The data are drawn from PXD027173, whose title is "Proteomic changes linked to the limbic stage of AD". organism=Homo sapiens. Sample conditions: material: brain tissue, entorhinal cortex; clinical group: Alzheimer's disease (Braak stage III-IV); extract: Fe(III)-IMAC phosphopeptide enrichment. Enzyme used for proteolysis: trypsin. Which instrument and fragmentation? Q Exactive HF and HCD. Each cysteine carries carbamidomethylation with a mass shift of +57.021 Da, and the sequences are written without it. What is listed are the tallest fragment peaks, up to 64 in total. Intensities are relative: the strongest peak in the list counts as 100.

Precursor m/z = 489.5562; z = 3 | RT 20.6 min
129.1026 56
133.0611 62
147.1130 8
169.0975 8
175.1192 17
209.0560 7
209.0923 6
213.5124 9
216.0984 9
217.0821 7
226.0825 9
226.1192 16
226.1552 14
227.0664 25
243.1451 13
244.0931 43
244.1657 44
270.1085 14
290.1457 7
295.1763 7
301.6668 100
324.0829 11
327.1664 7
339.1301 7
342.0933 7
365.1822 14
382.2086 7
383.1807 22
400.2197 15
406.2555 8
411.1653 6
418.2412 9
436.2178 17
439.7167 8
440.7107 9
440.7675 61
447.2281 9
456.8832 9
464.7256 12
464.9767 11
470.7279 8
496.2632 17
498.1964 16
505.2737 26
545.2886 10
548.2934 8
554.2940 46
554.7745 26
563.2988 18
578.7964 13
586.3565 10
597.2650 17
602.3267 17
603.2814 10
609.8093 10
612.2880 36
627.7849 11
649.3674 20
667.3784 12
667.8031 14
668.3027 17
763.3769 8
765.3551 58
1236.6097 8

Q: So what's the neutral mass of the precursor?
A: 1465.647 Da, which is the difference m/z − 1.00728 multiplied by 3.

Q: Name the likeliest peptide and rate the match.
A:
- DQDTNKPAVSS[Phospho]PK | 0.98

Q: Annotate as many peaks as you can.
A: y_1-H2O = 129.10, y_1 = 147.11, a_2 = 216.10, b_2-H2O = 226.08, y_2-H2O = 226.16, b_2-NH3 = 227.07, b_2 = 244.09, y_2 = 244.17, b_3-NH3 = 342.09, y_7 2+ = 383.18, y_4-H3PO4 = 400.22, y_3 = 411.17, y_8 2+ = 447.23, y_4 = 498.20, y_10 2+ = 554.77, y_11-H3PO4 2+ = 563.30, y_5 = 597.27, y_11-H2O 2+ = 603.28, y_11 2+ = 612.29, y_7-H3PO4 = 667.38, y_12-NH3 2+ = 667.80, y_6 = 668.30, y_7 = 765.36